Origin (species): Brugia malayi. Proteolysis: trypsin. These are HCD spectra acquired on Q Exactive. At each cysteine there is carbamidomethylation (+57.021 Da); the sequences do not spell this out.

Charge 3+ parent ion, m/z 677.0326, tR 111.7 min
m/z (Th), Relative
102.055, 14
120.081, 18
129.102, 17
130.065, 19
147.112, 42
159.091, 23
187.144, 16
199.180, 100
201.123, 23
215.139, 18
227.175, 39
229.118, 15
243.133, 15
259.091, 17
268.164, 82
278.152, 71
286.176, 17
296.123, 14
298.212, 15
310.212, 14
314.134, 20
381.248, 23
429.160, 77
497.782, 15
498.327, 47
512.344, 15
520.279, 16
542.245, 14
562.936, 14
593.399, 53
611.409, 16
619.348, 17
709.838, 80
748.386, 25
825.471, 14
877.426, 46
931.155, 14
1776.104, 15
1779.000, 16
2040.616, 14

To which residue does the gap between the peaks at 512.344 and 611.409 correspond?
Delta = 99.065; match: valine (V) (residue mass 99.068).

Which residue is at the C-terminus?
Lysine, symbol K.

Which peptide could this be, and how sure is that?
1. LLATLVPTDDLEEVEIMK (firm)

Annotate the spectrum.
102.055 is Imm-E; 129.102 is y1-H2O+; 147.112 is y1+; 187.144 is internal TL-CO; 199.180 is a2+; 201.123 is internal DL-CO; 215.139 is internal TL; 227.175 is b2+; 229.118 is internal DL; 243.133 is internal LE; 259.091 is internal EE; 268.164 is internal LAT-H2O; 278.152 is y2+; 286.176 is internal LAT; 296.123 is internal PTD-H2O; 298.212 is b3+; 310.212 is internal LVP; 314.134 is internal PTD; 381.248 is b4-H2O+; 429.160 is internal PTDD; 512.344 is b5+; 520.279 is y4+; 542.245 is internal PTDDL; 593.399 is b6-H2O+; 611.409 is b6+; 619.348 is y5+; 709.838 is y12++; 748.386 is y6+; 877.426 is y7+

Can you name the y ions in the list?
y1, y2, y4, y5, y6, y7 and y12.

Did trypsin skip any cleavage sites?
The peptide contains none.

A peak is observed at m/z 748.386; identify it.
You are looking at y6+ at m/z 748.386, which corresponds to the last 6 residues (EVEIMK), charge 1+.